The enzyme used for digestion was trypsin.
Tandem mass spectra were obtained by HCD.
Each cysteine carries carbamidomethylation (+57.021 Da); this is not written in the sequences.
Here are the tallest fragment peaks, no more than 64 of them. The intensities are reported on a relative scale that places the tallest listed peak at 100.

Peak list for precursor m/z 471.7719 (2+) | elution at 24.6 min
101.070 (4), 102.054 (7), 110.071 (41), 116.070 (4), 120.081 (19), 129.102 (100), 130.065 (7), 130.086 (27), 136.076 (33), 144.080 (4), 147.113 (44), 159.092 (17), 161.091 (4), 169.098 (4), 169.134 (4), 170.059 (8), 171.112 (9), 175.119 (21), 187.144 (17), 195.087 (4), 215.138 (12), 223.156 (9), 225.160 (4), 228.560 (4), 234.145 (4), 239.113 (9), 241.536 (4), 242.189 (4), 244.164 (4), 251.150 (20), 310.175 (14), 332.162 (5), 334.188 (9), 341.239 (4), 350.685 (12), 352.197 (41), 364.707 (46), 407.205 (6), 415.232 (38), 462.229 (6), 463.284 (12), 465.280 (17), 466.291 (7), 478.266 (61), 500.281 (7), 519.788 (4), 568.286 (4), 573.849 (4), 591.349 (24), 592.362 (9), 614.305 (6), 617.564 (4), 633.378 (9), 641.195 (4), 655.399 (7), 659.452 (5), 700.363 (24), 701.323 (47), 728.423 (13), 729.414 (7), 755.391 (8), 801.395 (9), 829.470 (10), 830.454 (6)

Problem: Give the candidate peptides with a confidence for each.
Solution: LTHIPAYK
Chance of being right: 99%

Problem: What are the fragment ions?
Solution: 129.102 is y1-H2O+, 478.266 is y4+, 364.707 is y6++, 147.113 is y1+, 352.197 is b3+, 110.071 is immonium H, 415.232 is y7++, 136.076 is immonium Y, 130.086 is y1-NH3+, 591.349 is y5+, 251.150 is int(HI), 465.280 is b4+, 187.144 is a2+, 310.175 is y2+, 215.138 is b2+, 223.156 is int(HI-CO), 633.378 is b6+, 334.188 is b3-H2O+, 239.113 is int(TH), 332.162 is int(PAY), 169.098 is int(PA)

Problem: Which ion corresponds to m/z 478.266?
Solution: The m/z 478.266 peak is y4+, meaning the last 4 residues (PAYK), charge 1+.

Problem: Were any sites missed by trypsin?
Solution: No site was missed.

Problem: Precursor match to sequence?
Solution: The m/z should be 471.7740 in theory, so the error is -4.5 ppm.